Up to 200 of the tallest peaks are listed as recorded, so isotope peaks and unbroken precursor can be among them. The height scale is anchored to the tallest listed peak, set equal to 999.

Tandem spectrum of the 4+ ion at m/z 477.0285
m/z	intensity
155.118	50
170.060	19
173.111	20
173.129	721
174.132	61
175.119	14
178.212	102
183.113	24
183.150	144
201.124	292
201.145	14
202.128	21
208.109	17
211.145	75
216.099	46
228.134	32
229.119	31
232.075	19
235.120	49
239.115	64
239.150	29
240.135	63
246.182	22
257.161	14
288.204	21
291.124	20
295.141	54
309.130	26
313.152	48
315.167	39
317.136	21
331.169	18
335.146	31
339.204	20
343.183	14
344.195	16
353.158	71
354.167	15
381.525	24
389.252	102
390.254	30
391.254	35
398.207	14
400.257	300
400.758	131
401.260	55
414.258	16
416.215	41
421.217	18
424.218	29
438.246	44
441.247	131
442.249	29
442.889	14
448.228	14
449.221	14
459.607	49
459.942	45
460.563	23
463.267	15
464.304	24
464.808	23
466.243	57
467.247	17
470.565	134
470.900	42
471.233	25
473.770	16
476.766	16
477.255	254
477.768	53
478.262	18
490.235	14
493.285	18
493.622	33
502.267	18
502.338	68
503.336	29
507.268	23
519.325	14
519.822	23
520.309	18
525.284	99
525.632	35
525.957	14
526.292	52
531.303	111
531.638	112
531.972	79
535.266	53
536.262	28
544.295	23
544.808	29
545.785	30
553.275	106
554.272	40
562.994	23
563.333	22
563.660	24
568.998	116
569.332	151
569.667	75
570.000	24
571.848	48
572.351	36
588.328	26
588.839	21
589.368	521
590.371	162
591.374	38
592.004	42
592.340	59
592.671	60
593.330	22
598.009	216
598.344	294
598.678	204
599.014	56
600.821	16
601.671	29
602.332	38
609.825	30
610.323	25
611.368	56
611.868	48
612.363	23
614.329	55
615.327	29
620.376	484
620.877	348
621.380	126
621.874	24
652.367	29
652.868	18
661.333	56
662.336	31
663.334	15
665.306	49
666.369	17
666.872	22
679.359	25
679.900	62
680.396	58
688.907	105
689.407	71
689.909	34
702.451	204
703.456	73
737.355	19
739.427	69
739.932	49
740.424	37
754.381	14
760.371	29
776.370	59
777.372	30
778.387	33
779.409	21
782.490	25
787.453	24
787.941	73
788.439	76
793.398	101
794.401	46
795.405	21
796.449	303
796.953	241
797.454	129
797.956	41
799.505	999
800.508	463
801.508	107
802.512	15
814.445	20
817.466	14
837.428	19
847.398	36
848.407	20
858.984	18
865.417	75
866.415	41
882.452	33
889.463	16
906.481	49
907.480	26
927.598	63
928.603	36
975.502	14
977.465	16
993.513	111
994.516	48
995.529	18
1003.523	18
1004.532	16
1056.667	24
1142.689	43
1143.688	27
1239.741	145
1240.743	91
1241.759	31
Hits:
  LSINTHPSQKPLSITVR[Methyl] - probable, 85%
Calculated mass: 1904.0843 Da; Precursor mass error: +0.3 ppm; Cleavages seen: 15 of 16; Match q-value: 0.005; Residues the ladder does not order: S8-Q9
Ions assigned: 173.129 a2, 174.132 a2 iso1, 183.113 b2-H2O, 183.150 internal-PL-CO, 201.124 b2, 202.128 b2 iso1, 211.145 internal-PL, 216.099 internal-NT, 228.134 internal-IN, 235.120 internal-HP, 239.115 internal-TH, 257.161 internal-QK, 288.204 y2, 295.141 internal-PSQ-H2O, 313.152 internal-PSQ, 315.167 internal-SIN, 335.146 internal-NTH-H2O, 344.195 internal-SQK, 353.158 internal-NTH, 389.252 y3, 390.254 y3 iso1, 391.254 y7-H2O²⁺, 400.257 y7²⁺, 400.758 y7²⁺ iso1, 401.260 y7²⁺ iso2, 416.215 internal-SINT, 441.247 internal-PSQK, 442.249 internal-PSQK iso1, 459.607 y12³⁺, 459.942 y12³⁺ iso1, 464.304 y8²⁺, 464.808 y8²⁺ iso1, 466.243 internal-INTH, 467.247 internal-INTH iso1, 493.285 y13³⁺, 502.338 y4, 519.325 y9-H2O²⁺, 519.822 y9-NH3²⁺, 531.303 y14³⁺, 531.638 y14³⁺ iso1, 531.972 y14³⁺ iso2, 568.998 y15³⁺, 569.332 y15³⁺ iso1, 569.667 y15³⁺ iso2, 570.000 y15³⁺ iso3, 571.848 y10²⁺, 572.351 y10²⁺ iso1, 589.368 y5, 590.371 y5 iso1, 591.374 y5 iso2, 593.330 b11-H2O²⁺, 598.009 y16³⁺, 598.344 y16³⁺ iso1, 598.678 y16³⁺ iso2, 599.014 y16³⁺ iso3, 602.332 b11²⁺, 611.368 y11-H2O²⁺, 611.868 y11-H2O²⁺ iso1, 620.376 y11²⁺, 620.877 y11²⁺ iso1, 621.380 y11²⁺ iso2, 679.900 y12-H2O²⁺, 680.396 y12-H2O²⁺ iso1, 688.907 y12²⁺, 689.407 y12²⁺ iso1, 689.909 y12²⁺ iso2, 702.451 y6, 703.456 y6 iso1, 739.427 y13²⁺, 739.932 y13²⁺ iso1, 787.453 y14-H2O²⁺, 787.941 y14-NH3²⁺, 788.439 y14-NH3²⁺ iso1, 796.449 y14²⁺, 796.953 y14²⁺ iso1, 797.454 y14²⁺ iso2, 797.956 y14²⁺ iso3, 799.505 y7, 800.508 y7 iso1, 801.508 y7 iso2, 802.512 y7 iso3, 858.984 b16²⁺, 927.598 y8, 928.603 y8 iso1, 1142.689 y10, 1143.688 y10 iso1, 1239.741 y11, 1240.743 y11 iso1

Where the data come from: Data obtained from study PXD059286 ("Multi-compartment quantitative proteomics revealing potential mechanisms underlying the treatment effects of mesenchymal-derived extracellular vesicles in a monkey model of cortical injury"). This sample is of Macaca mulatta origin. Sample details: material: depleted plasma; health: cortical injury of primary motor cortex; time: 14 days after injury (before second infusion). Enzymatic digestion was performed using trypsin. The instrument was Orbitrap Fusion Lumos, and the fragmentation method was HCD.